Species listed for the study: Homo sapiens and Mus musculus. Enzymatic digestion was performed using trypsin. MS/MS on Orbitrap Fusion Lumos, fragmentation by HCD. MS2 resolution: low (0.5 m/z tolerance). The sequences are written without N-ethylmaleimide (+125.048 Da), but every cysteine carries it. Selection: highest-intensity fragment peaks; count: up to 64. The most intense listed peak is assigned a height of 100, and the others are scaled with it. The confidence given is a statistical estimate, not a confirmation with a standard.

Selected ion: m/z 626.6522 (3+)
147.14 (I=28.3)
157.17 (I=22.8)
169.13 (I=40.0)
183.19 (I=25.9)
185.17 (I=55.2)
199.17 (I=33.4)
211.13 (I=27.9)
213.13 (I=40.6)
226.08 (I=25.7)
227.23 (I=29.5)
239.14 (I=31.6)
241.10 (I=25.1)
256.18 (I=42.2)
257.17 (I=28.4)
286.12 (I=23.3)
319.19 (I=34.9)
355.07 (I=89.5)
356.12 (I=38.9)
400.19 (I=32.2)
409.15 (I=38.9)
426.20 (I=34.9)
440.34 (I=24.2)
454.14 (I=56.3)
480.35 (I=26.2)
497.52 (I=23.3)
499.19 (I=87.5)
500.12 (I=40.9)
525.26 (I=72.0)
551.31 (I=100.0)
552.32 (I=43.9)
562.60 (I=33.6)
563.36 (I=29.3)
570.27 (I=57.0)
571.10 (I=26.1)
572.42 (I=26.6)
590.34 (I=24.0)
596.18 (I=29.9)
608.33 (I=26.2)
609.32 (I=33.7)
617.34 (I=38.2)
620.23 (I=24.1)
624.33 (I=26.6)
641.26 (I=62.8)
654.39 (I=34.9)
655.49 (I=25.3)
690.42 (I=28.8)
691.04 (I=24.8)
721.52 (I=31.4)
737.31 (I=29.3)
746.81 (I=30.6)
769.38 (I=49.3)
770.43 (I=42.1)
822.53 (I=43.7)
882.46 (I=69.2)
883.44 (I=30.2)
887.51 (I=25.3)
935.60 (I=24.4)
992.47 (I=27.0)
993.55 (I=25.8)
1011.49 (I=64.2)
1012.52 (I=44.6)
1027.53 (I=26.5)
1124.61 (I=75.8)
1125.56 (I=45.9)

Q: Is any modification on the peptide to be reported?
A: No, nothing to report.

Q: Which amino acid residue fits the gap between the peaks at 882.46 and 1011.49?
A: The spacing comes out at 129.03. That corresponds to glutamate (E), residue mass 129.04.

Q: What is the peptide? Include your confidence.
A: CGNVAAILELDEHLQK
Assignment confidence: 0.99

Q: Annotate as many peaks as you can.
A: 147.14 (y1), 525.26 (y4), 654.39 (y5), 769.38 (y6), 882.46 (y7), 1011.49 (y8), 1124.61 (y9), 562.60 (y9++), 690.42 (y12++), 286.12 (b2), 400.19 (b3), 499.19 (b4), 570.27 (b5), 641.26 (b6), 624.33 (b6-NH3), 571.10 (b5 isotope), 883.44 (y7 isotope), 1012.52 (y8 isotope), 1125.56 (y9 isotope)

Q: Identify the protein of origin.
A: Serine/threonine-protein phosphatase 4 catalytic subunit (PPP4C, P60510, Homo sapiens), residues 266 to 281.